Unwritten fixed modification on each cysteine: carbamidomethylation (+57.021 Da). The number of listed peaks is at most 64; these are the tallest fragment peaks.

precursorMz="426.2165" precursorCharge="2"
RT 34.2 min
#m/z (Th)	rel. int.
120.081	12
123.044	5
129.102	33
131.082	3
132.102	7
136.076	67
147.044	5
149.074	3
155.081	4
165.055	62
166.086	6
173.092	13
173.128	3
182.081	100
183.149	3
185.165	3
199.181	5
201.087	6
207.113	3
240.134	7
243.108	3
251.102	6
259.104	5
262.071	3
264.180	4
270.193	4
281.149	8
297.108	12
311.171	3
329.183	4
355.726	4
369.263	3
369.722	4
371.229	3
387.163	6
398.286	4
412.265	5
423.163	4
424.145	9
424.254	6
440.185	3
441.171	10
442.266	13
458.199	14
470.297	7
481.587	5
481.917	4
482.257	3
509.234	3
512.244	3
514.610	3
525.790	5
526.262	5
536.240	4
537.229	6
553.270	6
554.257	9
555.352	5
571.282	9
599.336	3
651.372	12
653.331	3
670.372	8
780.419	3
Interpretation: SGNQALVY (0.98)
Error: -0.0 ppm; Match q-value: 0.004; Observed mass: 850.418 Da; Specificity: one end was not made by the enzyme; Order taken from the database: S1-N3
Fragment annotation: 182.081 -> y1, 136.076 -> imm Y, 458.199 -> b5, 441.171 -> b5-17, 571.282 -> b6, 554.257 -> b6-17, 281.149 -> y2, 387.163 -> b4, 553.270 -> b6-18, 259.104 -> b3, 243.108 -> internal NQ, 440.185 -> b5-18, 653.331 -> b7-17

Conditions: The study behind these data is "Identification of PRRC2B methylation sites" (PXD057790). The biological source of the sample is Homo sapiens. Experimental condition: strain: HEK 293T; extract: chymotrypsin digest. Proteins were cut into peptides with chymotrypsin. Acquisition: HCD on Q Exactive.